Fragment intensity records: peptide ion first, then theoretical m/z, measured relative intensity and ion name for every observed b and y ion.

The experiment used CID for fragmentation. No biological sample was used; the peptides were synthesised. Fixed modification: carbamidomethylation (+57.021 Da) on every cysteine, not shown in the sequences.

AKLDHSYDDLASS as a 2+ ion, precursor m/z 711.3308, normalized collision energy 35
428.2504 ... 20 "b4",
465.7194 ... 20 "b8^2",
492.2300 ... 10 "y5",
523.2329 ... 20 "b9^2",
565.3093 ... 80 "b5",
579.7749 ... 160 "b10^2",
607.2570 ... 20 "y6",
611.7648 ... 10 "y11^2",
615.2935 ... 1000 "b11^2",
652.3413 ... 20 "b6",
658.8095 ... 800 "b12^2",
675.8123 ... 30 "y12^2",
770.3203 ... 10 "y7",
815.4046 ... 30 "b7",
857.3523 ... 20 "y8",
930.4316 ... 50 "b8",
994.4113 ... 30 "y9",
1045.4585 ... 70 "b9",
1158.5426 ... 100 "b10",
1222.5222 ... 20 "y11",
1229.5797 ... 110 "b11"

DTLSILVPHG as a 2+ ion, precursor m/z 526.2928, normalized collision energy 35
213.0982 ... 90 "y2",
217.0819 ... 30 "b2",
310.1510 ... 570 "y3",
330.1660 ... 40 "b3",
409.2194 ... 1000 "y4",
417.1980 ... 90 "b4",
418.2554 ... 80 "y8^2",
468.7793 ... 10 "y9^2",
488.7767 ... 30 "b9^2",
530.2820 ... 20 "b5",
635.3875 ... 130 "y6",
643.3661 ... 880 "b6",
722.4196 ... 210 "y7",
742.4345 ... 210 "b7",
835.5036 ... 60 "y8"

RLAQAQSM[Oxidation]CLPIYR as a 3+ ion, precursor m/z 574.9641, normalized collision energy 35
175.1190 ... 20 "y1",
235.1477 ... 20 "b4^2",
270.1924 ... 30 "b2",
274.6632 ... 150 "y4^2",
331.2052 ... 20 "y5^2",
334.6956 ... 40 "b6^2",
338.1823 ... 100 "y2",
341.2296 ... 30 "b3",
378.2116 ... 50 "b7^2",
411.2206 ... 40 "y6^2",
451.2664 ... 110 "y3",
469.2881 ... 130 "b4",
484.7383 ... 160 "y7^2",
528.2543 ... 190 "y8^2",
531.7446 ... 200 "b9^2",
540.3253 ... 90 "b5",
548.3191 ... 1000 "y4",
588.2866 ... 460 "b10^2",
592.2836 ... 30 "y9^2",
627.8021 ... 80 "y10^2",
636.8130 ... 20 "b11^2",
661.4032 ... 140 "y5",
668.3839 ... 210 "b6",
691.8314 ... 30 "y11^2",
693.3550 ... 100 "b12^2",
727.3500 ... 10 "y12^2",
755.4158 ... 60 "b7",
774.8867 ... 150 "b13^2",
821.4338 ... 220 "y6",
902.4512 ... 30 "b8",
968.4692 ... 70 "y7",
1055.5012 ... 70 "y8",
1062.4819 ... 20 "b9",
1175.5659 ... 50 "b10"

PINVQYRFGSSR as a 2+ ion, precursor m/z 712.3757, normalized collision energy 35
211.1441 ... 137 "b2",
262.1510 ... 62 "y2",
325.1870 ... 862 "b3",
349.1830 ... 62 "y3",
355.1906 ... 50 "y6^2",
406.2045 ... 325 "y4",
424.2554 ... 325 "b4",
436.7223 ... 50 "y7^2",
500.7516 ... 137 "y8^2",
538.2878 ... 38 "b9^2",
550.2858 ... 337 "y9^2",
552.3140 ... 162 "b5",
553.2729 ... 1000 "y5",
581.8038 ... 75 "b10^2",
607.3073 ... 600 "y10^2",
625.3198 ... 75 "b11^2",
663.8493 ... 375 "y11^2",
715.3774 ... 38 "b6",
871.4785 ... 550 "b7",
872.4373 ... 387 "y7",
1000.4959 ... 125 "y8",
1018.5469 ... 150 "b8",
1075.5684 ... 112 "b9",
1099.5643 ... 50 "y9",
1162.6003 ... 162 "b10",
1213.6073 ... 112 "y10",
1249.6324 ... 425 "b11"

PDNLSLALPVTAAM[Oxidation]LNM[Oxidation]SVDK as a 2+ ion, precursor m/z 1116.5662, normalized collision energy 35
327.1299 ... 10 "b3",
440.2140 ... 40 "b4",
527.2460 ... 10 "b5",
595.2756 ... 20 "y5",
640.3301 ... 20 "b6",
709.3185 ... 20 "y6",
711.3672 ... 70 "b7",
761.3862 ... 10 "y14^2",
796.9048 ... 40 "y15^2",
822.4026 ... 20 "y7",
824.4512 ... 150 "b8",
969.4380 ... 30 "y8",
1020.5724 ... 30 "b10",
1040.4751 ... 50 "y9",
1192.6572 ... 10 "b12",
1212.5599 ... 70 "y11",
1263.6943 ... 20 "b13",
1311.6283 ... 10 "y12",
1408.6810 ... 1000 "y13",
1410.7297 ... 40 "b14",
1521.7651 ... 180 "y14",
1523.8138 ... 30 "b15",
1592.8022 ... 110 "y15",
1705.8864 ... 40 "y16",
1792.9183 ... 30 "y17"

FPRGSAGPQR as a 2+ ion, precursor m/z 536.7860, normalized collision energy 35
175.1190 ... 100 "y1",
245.1284 ... 10 "b2",
303.1775 ... 10 "y2",
385.7008 ... 50 "b8^2",
400.2303 ... 40 "y3",
401.2296 ... 70 "b3",
414.7254 ... 270 "y8^2",
449.7301 ... 50 "b9^2",
457.2518 ... 60 "y4",
458.2510 ... 40 "b4",
463.2518 ... 70 "y9^2",
528.2889 ... 1000 "y5",
545.2831 ... 20 "b5",
615.3209 ... 40 "y6",
616.3202 ... 100 "b6",
672.3423 ... 400 "y7",
673.3416 ... 340 "b7",
770.3944 ... 30 "b8",
898.4530 ... 250 "b9"

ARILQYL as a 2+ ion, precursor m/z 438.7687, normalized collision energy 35
132.1019 ... 90 "y1",
228.1455 ... 50 "b2",
295.1652 ... 890 "y2",
341.2296 ... 30 "b3",
373.2214 ... 490 "b6^2",
423.2238 ... 180 "y3",
454.3136 ... 240 "b4",
536.3079 ... 20 "y4",
582.3722 ... 1000 "b5",
649.3920 ... 80 "y5",
745.4355 ... 730 "b6"

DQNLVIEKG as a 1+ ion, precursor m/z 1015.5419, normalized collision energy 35
333.1768 ... 40 "y3",
358.1357 ... 300 "b3",
446.2609 ... 400 "y4",
471.2198 ... 710 "b4",
545.3293 ... 230 "y5",
570.2882 ... 1000 "b5",
658.4134 ... 120 "y6",
683.3723 ... 690 "b6",
772.4564 ... 220 "y7",
812.4149 ... 810 "b7",
900.5149 ... 870 "y8",
940.5098 ... 280 "b8"